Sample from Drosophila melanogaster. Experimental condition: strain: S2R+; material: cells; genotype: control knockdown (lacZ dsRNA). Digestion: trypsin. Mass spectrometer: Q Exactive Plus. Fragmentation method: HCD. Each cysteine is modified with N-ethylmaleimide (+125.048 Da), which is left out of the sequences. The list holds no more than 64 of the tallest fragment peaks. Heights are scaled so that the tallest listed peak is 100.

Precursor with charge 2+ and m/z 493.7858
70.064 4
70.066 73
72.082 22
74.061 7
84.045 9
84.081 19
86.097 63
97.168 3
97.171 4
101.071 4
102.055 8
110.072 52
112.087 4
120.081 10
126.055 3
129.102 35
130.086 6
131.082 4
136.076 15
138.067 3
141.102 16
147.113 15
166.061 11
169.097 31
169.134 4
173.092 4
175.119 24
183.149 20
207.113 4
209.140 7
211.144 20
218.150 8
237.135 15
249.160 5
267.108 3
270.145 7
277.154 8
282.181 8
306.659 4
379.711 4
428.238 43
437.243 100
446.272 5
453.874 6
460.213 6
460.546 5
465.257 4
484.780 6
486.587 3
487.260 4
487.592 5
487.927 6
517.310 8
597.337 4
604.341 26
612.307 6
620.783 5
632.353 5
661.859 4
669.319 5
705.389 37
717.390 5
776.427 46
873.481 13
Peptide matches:
- LPATSASALR (secure, 99%)
Modified residues: none
Elemental formula: C42H75N13O14
Calculated mass: 985.5556 Da
Precursor mass error: +1.4 ppm
Share of listed intensity explained: 61%
Backbone bonds with an ion: 7 of 9
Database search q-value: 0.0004
Protein match: Golgin-245 (Golgin245, Q9W1R3)
Position in protein: 70-79
Taxon: Drosophila melanogaster
Order not shown by the fragments: S7-L9
Fragment ions:
70.064 4 ?
70.066 73 P immonium
72.082 22 ?
74.061 7 T immonium
84.045 9 ?
84.081 19 ?
86.097 63 L/I immonium
97.168 3 ?
97.171 4 ?
101.071 4 ?
102.055 8 ?
110.072 52 ?
112.087 4 R-17 immonium
120.081 10 ?
126.055 3 ?
129.102 35 ?
130.086 6 ?
131.082 4 ?
136.076 15 ?
138.067 3 ?
141.102 16 internal-PA-28
147.113 15 ?
166.061 11 ?
169.097 31 internal-PA
169.134 4 ?
173.092 4 internal-AT
175.119 24 y1
183.149 20 a2
207.113 4 ?
209.140 7 ?
211.144 20 b2
218.150 8 ?
237.135 15 ?
249.160 5 ?
267.108 3 ?
270.145 7 internal-PAT
277.154 8 ?
282.181 8 b3
306.659 4 ?
379.711 4 y8-18^2
428.238 43 y9-18^2
437.243 100 y9^2
446.272 5 y4
453.874 6 ?
460.213 6 ?
460.546 5 ?
465.257 4 ?
484.780 6 prec-18^2
486.587 3 ?
487.260 4 ?
487.592 5 ?
487.927 6 ?
517.310 8 y5
597.337 4 ?
604.341 26 y6
612.307 6 ?
620.783 5 ?
632.353 5 ?
661.859 4 ?
669.319 5 ?
705.389 37 y7
717.390 5 ?
776.427 46 y8
873.481 13 y9